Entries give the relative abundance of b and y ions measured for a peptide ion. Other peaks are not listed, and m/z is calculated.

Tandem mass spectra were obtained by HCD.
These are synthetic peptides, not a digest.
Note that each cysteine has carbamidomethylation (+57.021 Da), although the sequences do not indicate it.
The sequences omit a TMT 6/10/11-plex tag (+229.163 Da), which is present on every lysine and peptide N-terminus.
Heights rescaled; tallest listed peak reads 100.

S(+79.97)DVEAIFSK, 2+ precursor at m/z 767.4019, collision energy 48
	m/z:463.308 | abundance:100 | annotation:y2
	m/z:376.276 | abundance:95 | annotation:y1
	m/z:610.376 | abundance:72 | annotation:y3
	m/z:512.195 | abundance:31 | annotation:b2
	m/z:397.169 | abundance:23 | annotation:b1
	m/z:723.460 | abundance:21 | annotation:y4
	m/z:740.307 | abundance:17 | annotation:b4
	m/z:794.497 | abundance:14 | annotation:y5
	m/z:611.264 | abundance:7 | annotation:b3
	m/z:811.344 | abundance:7 | annotation:b5
	m/z:923.540 | abundance:6 | annotation:y6
	m/z:1022.608 | abundance:5 | annotation:y7

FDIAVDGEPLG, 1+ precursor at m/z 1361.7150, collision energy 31
	m/z:890.482 | abundance:100 | annotation:b6
	m/z:1076.546 | abundance:97 | annotation:b8
	m/z:676.387 | abundance:89 | annotation:b4
	m/z:492.266 | abundance:86 | annotation:b2
	m/z:605.350 | abundance:52 | annotation:b3
	m/z:775.455 | abundance:48 | annotation:b5
	m/z:947.504 | abundance:29 | annotation:b7
	m/z:377.239 | abundance:14 | annotation:b1
	m/z:286.176 | abundance:10 | annotation:y3
	m/z:1286.683 | abundance:7 | annotation:b10
	m/z:1173.599 | abundance:6 | annotation:b9
	m/z:189.123 | abundance:1 | annotation:y2

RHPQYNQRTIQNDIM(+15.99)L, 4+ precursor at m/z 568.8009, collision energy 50
	m/z:386.271 | abundance:100 | annotation:b1
	m/z:513.278 | abundance:51 | annotation:b6++
	m/z:132.102 | abundance:49 | annotation:y1
	m/z:374.724 | abundance:45 | annotation:b4++
	m/z:310.695 | abundance:41 | annotation:b3++
	m/z:456.256 | abundance:39 | annotation:b5++
	m/z:437.241 | abundance:34 | annotation:b8+++
	m/z:577.307 | abundance:34 | annotation:b7++
	m/z:279.137 | abundance:28 | annotation:y2
	m/z:551.304 | abundance:24 | annotation:b11+++
	m/z:627.661 | abundance:24 | annotation:b13+++
	m/z:470.923 | abundance:22 | annotation:b9+++
	m/z:523.330 | abundance:21 | annotation:b2
	m/z:589.318 | abundance:20 | annotation:b12+++
	m/z:262.169 | abundance:15 | annotation:b2++
	m/z:508.618 | abundance:12 | annotation:b10+++
	m/z:883.474 | abundance:11 | annotation:b12++
	m/z:193.639 | abundance:8 | annotation:b1++
	m/z:624.324 | abundance:8 | annotation:y10++
	m/z:940.987 | abundance:8 | annotation:b13++
	m/z:762.423 | abundance:6 | annotation:b10++

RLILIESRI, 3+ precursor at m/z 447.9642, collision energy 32
	m/z:484.329 | abundance:100 | annotation:b6++
	m/z:504.278 | abundance:58 | annotation:y4
	m/z:375.235 | abundance:51 | annotation:y3
	m/z:617.362 | abundance:41 | annotation:y5
	m/z:419.807 | abundance:28 | annotation:b5++
	m/z:193.639 | abundance:22 | annotation:b1++
	m/z:363.265 | abundance:20 | annotation:b4++
	m/z:730.446 | abundance:18 | annotation:y6
	m/z:527.845 | abundance:16 | annotation:b7++
	m/z:306.723 | abundance:12 | annotation:b3++
	m/z:250.181 | abundance:11 | annotation:b2++
	m/z:132.102 | abundance:7 | annotation:y1
	m/z:843.530 | abundance:6 | annotation:y7
	m/z:309.184 | abundance:5 | annotation:y5++
	m/z:725.523 | abundance:5 | annotation:b4
	m/z:386.271 | abundance:3 | annotation:b1
	m/z:612.439 | abundance:3 | annotation:b3
	m/z:956.614 | abundance:3 | annotation:y8
	m/z:252.642 | abundance:2 | annotation:y4++
	m/z:288.203 | abundance:2 | annotation:y2
	m/z:499.355 | abundance:2 | annotation:b2
	m/z:838.608 | abundance:1 | annotation:b5

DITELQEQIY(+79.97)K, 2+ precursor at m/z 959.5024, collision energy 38
	m/z:345.197 | abundance:100 | annotation:b1
	m/z:688.371 | abundance:80 | annotation:b4
	m/z:376.276 | abundance:64 | annotation:y1
	m/z:619.305 | abundance:44 | annotation:y2
	m/z:458.281 | abundance:43 | annotation:b2
	m/z:801.456 | abundance:39 | annotation:b5
	m/z:559.329 | abundance:35 | annotation:b3
	m/z:929.514 | abundance:32 | annotation:b6
	m/z:732.389 | abundance:27 | annotation:y3
	m/z:1058.557 | abundance:27 | annotation:b7
	m/z:1186.615 | abundance:25 | annotation:b8
	m/z:1299.699 | abundance:11 | annotation:b9
	m/z:989.491 | abundance:9 | annotation:y5
	m/z:1230.633 | abundance:8 | annotation:y7
	m/z:1460.724 | abundance:7 | annotation:y9
	m/z:1359.676 | abundance:4 | annotation:y8
	m/z:860.448 | abundance:3 | annotation:y4
	m/z:1573.808 | abundance:3 | annotation:y10
	m/z:1542.729 | abundance:2 | annotation:b10